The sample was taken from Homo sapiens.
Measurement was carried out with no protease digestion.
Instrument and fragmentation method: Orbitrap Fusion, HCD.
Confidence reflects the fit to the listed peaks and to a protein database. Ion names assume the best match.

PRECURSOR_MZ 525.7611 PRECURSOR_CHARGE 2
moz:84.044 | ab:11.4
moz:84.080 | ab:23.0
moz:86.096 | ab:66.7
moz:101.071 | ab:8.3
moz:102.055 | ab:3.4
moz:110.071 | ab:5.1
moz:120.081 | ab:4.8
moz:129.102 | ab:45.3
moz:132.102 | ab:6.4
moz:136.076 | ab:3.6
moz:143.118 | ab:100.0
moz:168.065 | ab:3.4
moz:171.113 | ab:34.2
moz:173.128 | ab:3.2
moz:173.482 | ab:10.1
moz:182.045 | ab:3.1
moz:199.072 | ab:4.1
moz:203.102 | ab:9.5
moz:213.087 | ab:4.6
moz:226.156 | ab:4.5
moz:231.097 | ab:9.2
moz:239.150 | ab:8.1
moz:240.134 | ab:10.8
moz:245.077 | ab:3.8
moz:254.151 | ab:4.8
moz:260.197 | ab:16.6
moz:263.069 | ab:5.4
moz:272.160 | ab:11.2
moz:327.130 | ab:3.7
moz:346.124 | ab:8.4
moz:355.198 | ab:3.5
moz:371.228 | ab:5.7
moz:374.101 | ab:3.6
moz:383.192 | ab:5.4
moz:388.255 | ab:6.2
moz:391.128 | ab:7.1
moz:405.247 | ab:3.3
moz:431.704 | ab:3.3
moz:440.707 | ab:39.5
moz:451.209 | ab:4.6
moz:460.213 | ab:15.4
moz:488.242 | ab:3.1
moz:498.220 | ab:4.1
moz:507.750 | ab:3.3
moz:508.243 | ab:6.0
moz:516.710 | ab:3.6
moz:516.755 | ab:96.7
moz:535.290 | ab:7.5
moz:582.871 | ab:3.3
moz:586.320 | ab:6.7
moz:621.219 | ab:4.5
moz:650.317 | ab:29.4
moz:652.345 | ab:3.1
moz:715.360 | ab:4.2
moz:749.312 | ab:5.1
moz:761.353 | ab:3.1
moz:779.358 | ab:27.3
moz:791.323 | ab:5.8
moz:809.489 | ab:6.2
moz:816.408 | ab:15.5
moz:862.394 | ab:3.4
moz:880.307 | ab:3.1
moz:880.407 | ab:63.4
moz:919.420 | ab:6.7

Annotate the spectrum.
y1 +L (132.10), y2 +K (260.20), y3 +Q (388.26), y4 +M(+15.99) (535.29), y5 +D (650.32), y6 +E (779.36), y7 +T (880.41), y7(2+) (440.71), b2 +GL (171.11), b3 +T (272.16), b7 (791.32), b8 +K (919.42), b8(2+) (460.21), y3-NH3 (371.23), y5-CH4SO (586.32), y6-CH4SO (715.36), y6-H2O (761.35), y7-CH4SO (816.41), y7-H2O (862.39), y7-H2O(2+) (431.70), y8-H2O(2+) (488.24), b3-H2O (254.15), b4-H2O (383.19), b5-H2O (498.22), b8-H2O(2+) (451.21), a2 (143.12), prec-H2O(2+) (516.76), int(TE-CO) (203.10), int(TE-H2O) (213.09), int(TE) (231.10), int(ED) (245.08), int(DM(+15.99)) (263.07), int(TED) (346.12), int(DM(+15.99)Q) (391.13), Imm-E-H2O (84.04), Imm-K-NH3 (84.08), Imm-L/I (86.10), Imm-Q (101.07), Imm-E (102.06)

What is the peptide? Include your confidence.
GLTEDM(+15.99)QKL - secure, 99%

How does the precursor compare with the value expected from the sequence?
m/z calculated: 525.7604. Resulting error: +1.3 ppm.

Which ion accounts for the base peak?
Assignment for m/z 143.118: a2, i.e. the first 2 residues (GL), charge 1+, minus CO.

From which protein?
Uncharacterized protein CXorf38 (CXorf38, Q8TB03), residues 288 to 296.

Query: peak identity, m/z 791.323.
At m/z 791.323 the ion is b7, which denotes the first 7 residues (GLTEDMQ), charge 1+.